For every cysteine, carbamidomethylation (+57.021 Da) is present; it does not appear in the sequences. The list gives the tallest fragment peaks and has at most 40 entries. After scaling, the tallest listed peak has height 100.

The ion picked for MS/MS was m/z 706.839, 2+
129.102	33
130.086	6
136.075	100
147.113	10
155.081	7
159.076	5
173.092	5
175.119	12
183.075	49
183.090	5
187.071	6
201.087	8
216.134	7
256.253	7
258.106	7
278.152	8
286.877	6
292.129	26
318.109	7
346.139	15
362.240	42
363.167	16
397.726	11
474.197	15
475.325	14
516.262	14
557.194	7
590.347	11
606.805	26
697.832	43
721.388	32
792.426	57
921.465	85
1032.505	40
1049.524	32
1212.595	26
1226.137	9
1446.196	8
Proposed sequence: [Acetyl]-SAYQEAMDISKK
Reliability: confident, 99%
Monoisotopic mass: 1411.6653 Da
Matched intensity: 89%
Cleavages seen: 9 of 11
Protein: 14-3-3 protein sigma (SFN, P31947)
Species: Homo sapiens
Stretches of unproven order: S1-A2, S10-K11
Assignments:
ion	m/z
y1	147.11
y3	362.24
y4	475.33
y5	590.35
y6	721.39
y7	792.43
y8	921.47
y9	1049.52
y10	1212.60
y10(2+)	606.81
b2	201.09
y1-18	129.10
y1-17	130.09
y9-17	1032.51
y9-18(2+)	516.26
b2-18	183.08
b3-18	346.14
b4-18	474.20
a2	173.09
p-18(2+)	697.83
int SK	216.13
int QE	258.11
int YQ	292.13
int AMD	318.11
int AYQ	363.17
Y immonium	136.08

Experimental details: The sample is from Homo sapiens. The protease used was trypsin. Fragmented using HCD.